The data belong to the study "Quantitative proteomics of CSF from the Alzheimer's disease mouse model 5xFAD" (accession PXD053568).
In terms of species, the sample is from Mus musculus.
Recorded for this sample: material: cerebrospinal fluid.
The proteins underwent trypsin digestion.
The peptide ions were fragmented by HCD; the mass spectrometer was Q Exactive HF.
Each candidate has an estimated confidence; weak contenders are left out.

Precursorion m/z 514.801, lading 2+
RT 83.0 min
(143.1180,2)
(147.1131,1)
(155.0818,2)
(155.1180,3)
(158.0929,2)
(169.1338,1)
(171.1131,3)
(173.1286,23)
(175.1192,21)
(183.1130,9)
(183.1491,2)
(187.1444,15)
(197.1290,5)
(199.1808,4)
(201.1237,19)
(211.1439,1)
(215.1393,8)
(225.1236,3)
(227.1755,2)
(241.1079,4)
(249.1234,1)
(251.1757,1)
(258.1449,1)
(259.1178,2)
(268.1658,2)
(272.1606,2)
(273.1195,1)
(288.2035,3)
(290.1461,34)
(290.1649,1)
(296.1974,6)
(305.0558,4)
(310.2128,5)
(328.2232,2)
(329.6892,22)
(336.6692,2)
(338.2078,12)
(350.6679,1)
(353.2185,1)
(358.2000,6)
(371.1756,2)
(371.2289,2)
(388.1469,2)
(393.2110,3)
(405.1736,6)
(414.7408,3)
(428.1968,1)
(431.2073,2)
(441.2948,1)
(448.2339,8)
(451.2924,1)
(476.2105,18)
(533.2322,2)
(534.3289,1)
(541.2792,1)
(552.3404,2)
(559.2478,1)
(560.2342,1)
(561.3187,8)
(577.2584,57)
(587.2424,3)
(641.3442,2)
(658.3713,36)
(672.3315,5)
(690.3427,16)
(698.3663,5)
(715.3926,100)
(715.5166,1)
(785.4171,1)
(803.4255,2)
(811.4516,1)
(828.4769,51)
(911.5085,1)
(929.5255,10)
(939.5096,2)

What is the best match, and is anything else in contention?
VTIGPLC(cam)IR, probability 99%

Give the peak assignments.
y1 +R at 175.1192, y2 +I at 288.2035, y3 +C(cam) at 448.2339, y4 +L at 561.3187, y5 +P at 658.3713, y5^2 at 329.6892, y6 +G at 715.3926, y6^2 at 358.2000, y7 +I at 828.4769, y7^2 at 414.7408, y8 +T at 929.5255, b2 +VT at 201.1237, b4 +IG at 371.2289, y1-NH3 at 158.0929, y3-NH3 at 431.2073, y5-NH3 at 641.3442, y6-NH3 at 698.3663, y7-NH3 at 811.4516, y8-H2O at 911.5085, b2-H2O at 183.1130, b3-H2O at 296.1974, b4-H2O at 353.2185, a2 at 173.1286, int. IG-CO at 143.1180, int. GP at 155.0818, int. IG at 171.1131, int. PL-CO at 183.1491, int. TI-CO at 187.1444, int. TI-H2O at 197.1290, int. PL at 211.1439, int. TI at 215.1393, int. IGP at 268.1658, int. TIG at 272.1606, int. PLC(cam) at 371.1756, int. GPLC(cam) at 428.1968

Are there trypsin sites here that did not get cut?
No site was missed.